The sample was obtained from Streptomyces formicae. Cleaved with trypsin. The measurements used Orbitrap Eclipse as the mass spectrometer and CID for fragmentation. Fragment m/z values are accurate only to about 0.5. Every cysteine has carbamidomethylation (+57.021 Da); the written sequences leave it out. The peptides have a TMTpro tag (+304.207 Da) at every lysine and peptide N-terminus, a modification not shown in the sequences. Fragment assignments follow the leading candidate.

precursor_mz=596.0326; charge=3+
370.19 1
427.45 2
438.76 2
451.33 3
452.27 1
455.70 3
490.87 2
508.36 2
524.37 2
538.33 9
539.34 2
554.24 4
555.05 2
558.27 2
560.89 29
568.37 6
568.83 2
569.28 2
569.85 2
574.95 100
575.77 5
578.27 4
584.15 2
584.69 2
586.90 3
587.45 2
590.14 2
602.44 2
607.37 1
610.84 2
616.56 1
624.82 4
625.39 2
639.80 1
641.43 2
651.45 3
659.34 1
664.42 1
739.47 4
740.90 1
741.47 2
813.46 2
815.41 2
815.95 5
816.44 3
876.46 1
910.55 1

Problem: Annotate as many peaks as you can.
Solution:
451.33 y1
538.33 y2
651.45 y3
739.47 b4
568.37 b9²⁺
624.82 b10²⁺
539.34 y2 13C

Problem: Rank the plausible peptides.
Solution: VVVHGGGPQISK
Confidence in the match: 99%

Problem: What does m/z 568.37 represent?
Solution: m/z 568.37 is due to b9²⁺, that is, the first 9 residues (VVVHGGGPQ), charge 2+.

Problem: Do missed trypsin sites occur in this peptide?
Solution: Zero missed sites.

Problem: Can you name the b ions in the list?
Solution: b4, b9 and b10.

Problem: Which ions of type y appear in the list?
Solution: y1, y2 and y3.